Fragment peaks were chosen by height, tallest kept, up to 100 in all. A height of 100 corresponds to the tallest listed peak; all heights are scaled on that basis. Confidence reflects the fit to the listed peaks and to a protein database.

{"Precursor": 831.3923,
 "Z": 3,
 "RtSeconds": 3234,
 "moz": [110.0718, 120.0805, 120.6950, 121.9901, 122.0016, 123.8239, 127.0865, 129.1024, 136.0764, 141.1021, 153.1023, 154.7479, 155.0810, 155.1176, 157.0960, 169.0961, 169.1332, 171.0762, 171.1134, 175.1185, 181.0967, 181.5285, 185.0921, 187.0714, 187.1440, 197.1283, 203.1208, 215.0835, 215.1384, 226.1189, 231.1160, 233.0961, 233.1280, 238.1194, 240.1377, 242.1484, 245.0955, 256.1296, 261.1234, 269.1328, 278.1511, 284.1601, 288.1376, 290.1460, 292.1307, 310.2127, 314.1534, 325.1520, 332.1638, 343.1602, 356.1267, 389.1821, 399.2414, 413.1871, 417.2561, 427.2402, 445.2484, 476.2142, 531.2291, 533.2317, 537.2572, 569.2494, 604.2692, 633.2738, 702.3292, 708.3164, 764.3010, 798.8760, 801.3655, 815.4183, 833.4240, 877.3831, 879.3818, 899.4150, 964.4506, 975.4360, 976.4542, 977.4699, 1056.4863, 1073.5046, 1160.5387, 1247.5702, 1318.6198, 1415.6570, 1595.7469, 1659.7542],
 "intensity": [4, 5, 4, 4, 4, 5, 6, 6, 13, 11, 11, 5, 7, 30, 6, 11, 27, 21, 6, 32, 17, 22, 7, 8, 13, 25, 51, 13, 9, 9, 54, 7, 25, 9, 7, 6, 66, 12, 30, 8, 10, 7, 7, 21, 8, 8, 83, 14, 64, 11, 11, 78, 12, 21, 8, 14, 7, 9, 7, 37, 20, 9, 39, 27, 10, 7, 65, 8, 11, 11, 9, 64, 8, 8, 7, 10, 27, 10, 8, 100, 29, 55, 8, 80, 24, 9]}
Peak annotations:
- 136.0764: Imm-Y
- 141.1021: internal PA-CO
- 157.0960: internal SP-CO
- 169.0961: internal PA
- 169.1332: internal PV-CO
- 175.1185: y1
- 185.0921: internal SP
- 187.0714: internal GQ(deam)
- 187.1440: internal TI-CO
- 197.1283: internal PV
- 203.1208: a2
- 215.0835: internal MT-H2O
- 215.1384: internal TI
- 226.1189: internal QP
- 231.1160: b2
- 233.0961: internal MT
- 233.1280: internal PY-CO
- 238.1194: internal PAS-H2O
- 245.0955: internal PM(ox)
- 256.1296: internal PAS
- 261.1234: internal PY
- 284.1601: internal SPV
- 290.1460: y2
- 292.1307: internal YQ
- 310.2127: internal PVI
- 314.1534: b3-H2O
- 332.1638: b3
- 343.1602: internal PASS
- 389.1821: internal PYQ
- 413.1871: internal PM(ox)PA
- 417.2561: a4
- 427.2402: b4-H2O
- 445.2484: b4
- 476.2142: y4
- 533.2317: y5
- 537.2572: y10++
- 604.2692: y6
- 633.2738: internal PYQPM(ox)
- 764.3010: y7
- 815.4183: b7-H2O
- 833.4240: b7
- 877.3831: y8
- 976.4542: y9
- 1056.4863: y10-NH3
- 1073.5046: y10
- 1160.5387: y11
- 1247.5702: y12
- 1415.6570: y14
- 1595.7469: y16-CH4SO
- 1659.7542: y16
Proposed peptide: VMTIPYQPM(ox)PASSPVIC(cam)AGGQ(deam)DR [0.50]; else VMTIPYQP(ox)MPASSPVIC(cam)AGGQ(deam)DR [0.45]
The fragments leave the site open.
Protein: Poly(rC)-binding protein 1 (Pcbp1, P60335); Residues: 178-200; Protein's organism: Mus musculus; Observed mass: 2491.155 Da

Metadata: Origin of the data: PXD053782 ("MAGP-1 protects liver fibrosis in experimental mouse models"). The biological source of the sample is Mus musculus. Conditions of this sample: material: liver extracellular matrix scaffold; genotype: wild type (Mfap2+/+ littermate); treatment: carbon tetrachloride (CCl4) injection; time: 8 weeks of CCl4; extract: decellularized insoluble matrix, in-solution digest. The proteins were cleaved with trypsin. For these measurements the instrument was LTQ Orbitrap Elite and fragmentation was done by HCD.